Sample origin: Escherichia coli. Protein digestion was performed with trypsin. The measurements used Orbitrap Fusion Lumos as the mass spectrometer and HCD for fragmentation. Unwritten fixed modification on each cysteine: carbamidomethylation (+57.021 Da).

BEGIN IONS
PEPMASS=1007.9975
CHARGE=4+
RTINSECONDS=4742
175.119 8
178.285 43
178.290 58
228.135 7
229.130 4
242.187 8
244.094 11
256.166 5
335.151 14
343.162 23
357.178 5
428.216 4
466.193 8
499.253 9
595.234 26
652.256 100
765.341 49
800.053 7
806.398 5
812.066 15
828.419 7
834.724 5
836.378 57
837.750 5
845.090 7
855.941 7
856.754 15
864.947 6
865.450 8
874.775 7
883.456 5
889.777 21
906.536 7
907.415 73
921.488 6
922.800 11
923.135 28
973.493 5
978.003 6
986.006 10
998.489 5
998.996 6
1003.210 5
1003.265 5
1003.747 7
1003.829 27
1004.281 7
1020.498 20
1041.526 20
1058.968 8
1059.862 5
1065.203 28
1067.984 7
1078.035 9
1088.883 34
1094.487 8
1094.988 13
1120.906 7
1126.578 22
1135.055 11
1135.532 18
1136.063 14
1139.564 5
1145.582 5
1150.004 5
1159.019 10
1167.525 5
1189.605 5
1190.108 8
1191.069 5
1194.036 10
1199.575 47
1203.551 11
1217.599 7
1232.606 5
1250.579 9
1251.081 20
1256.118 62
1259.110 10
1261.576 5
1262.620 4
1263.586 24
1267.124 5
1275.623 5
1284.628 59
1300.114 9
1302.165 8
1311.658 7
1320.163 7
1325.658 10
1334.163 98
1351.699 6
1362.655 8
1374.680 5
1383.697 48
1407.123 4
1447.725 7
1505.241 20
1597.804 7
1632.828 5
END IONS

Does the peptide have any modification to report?
Yes. Modification(s): oxidation on M6.

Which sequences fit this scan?
1. ELEAAM(ox)RDDTILVSIMHVNNEIGVVQDIAAIGEMCR - 95%

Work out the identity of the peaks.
{"175.119": "y1", "335.151": "y2", "466.193": "y3", "595.234": "y4", "652.256": "y5", "765.341": "y6", "836.378": "y7", "907.415": "y8", "1020.498": "y9", "1135.532": "y10", "1263.586": "y11", "1362.655": "y12", "1261.576": "b11", "1078.035": "b19(2+)", "1135.055": "b20(2+)", "1199.575": "b21(2+)", "800.053": "b21(3+)", "1256.118": "b22(2+)", "837.750": "b22(3+)", "1284.628": "b23(2+)", "856.754": "b23(3+)", "1334.163": "b24(2+)", "889.777": "b24(3+)", "1383.697": "b25(2+)", "922.800": "b25(3+)", "1447.725": "b26(2+)", "1505.241": "b27(2+)", "1003.829": "b27(3+)", "1041.526": "b28(3+)", "1065.203": "b29(3+)", "1632.828": "b30(2+)", "1088.883": "b30(3+)", "1126.578": "b31(3+)", "1145.582": "b32(3+)", "1597.804": "y29-H2O(2+)", "828.419": "b15-H2O(2+)", "1191.069": "b21-NH3(2+)", "1275.623": "b23-H2O(2+)", "1325.658": "b24-NH3(2+)", "1003.747": "precursor-NH3(4+)", "228.135": "VQ internal", "244.094": "NE internal", "256.166": "GVV internal", "343.162": "VQD internal", "357.178": "NEI internal", "428.216": "QDIA internal", "923.135": "b25(3+) iso1"}

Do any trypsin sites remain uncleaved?
Yes: after R7 (1 in all).

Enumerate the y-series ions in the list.
y1, y2, y3, y4, y5, y6, y7, y8, y9, y10, y11 and y12.

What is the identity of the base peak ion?
mz=652.256; ion=y5; description=the last 5 residues (GEMCR), charge 1+

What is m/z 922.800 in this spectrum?
m/z 922.800 is labelled b25(3+), which refers to the first 25 residues (ELEAAMRDDTILVSIMHVNNEIGVV), charge 3+.